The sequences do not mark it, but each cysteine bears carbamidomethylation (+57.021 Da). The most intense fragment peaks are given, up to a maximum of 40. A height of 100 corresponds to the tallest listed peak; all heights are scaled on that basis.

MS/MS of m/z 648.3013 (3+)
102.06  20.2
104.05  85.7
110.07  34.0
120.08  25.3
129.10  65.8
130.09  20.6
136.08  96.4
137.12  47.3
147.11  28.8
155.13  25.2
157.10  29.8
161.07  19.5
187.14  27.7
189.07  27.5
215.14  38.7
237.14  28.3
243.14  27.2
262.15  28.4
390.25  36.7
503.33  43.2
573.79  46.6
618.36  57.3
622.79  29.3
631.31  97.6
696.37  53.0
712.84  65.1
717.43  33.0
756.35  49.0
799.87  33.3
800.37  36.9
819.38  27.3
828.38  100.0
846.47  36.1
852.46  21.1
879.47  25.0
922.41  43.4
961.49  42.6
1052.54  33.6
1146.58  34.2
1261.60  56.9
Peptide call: VGMGSSYN(+0.98)GQDEVDIKSR (confidence 0.99)
Modified residues: deamidation on N8
Formula: C79H127N23O32S
Share of listed intensity explained: 74%
Bond coverage: 15 of 17
Protein: Alpha-ketoglutarate-dependent dioxygenase FTO (FTO, Q9C0B1)
Species: Homo sapiens
Measured neutral mass: 1941.882 Da
Ion assignments:
102.06  20.2 (imm. E)
104.05  85.7 (imm. M)
110.07  34.0 (?)
120.08  25.3 (?)
129.10  65.8 (a2+)
130.09  20.6 (?)
136.08  96.4 (imm. Y)
137.12  47.3 (?)
147.11  28.8 (?)
155.13  25.2 (?)
157.10  29.8 (b2+)
161.07  19.5 (int. GM-CO)
187.14  27.7 (?)
189.07  27.5 (int. GM)
215.14  38.7 (?)
237.14  28.3 (?)
243.14  27.2 (?)
262.15  28.4 (y2+)
390.25  36.7 (y3+)
503.33  43.2 (y4+)
573.79  46.6 (y10++)
618.36  57.3 (y5+)
622.79  29.3 (y11-NH3++)
631.31  97.6 (y11++)
696.37  53.0 (?)
712.84  65.1 (y12++)
717.43  33.0 (y6+)
756.35  49.0 (y13++)
799.87  33.3 (y14++)
800.37  36.9 (y14++ isotope)
819.38  27.3 (y15-H2O++)
828.38  100.0 (y15++)
846.47  36.1 (y7+)
852.46  21.1 (?)
879.47  25.0 (?)
922.41  43.4 (y17++)
961.49  42.6 (y8+)
1052.54  33.6 (?)
1146.58  34.2 (y10+)
1261.60  56.9 (y11+)

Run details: The sample material stems from Homo sapiens. Conditions of this sample: material: prostate tissue, FFPE radical prostatectomy; extract: whole cell protein extract, FASP digest; method: super-SILAC spike-in, SAX fractionation, Q Exactive. The protease here was trypsin. The fragments were produced by HCD.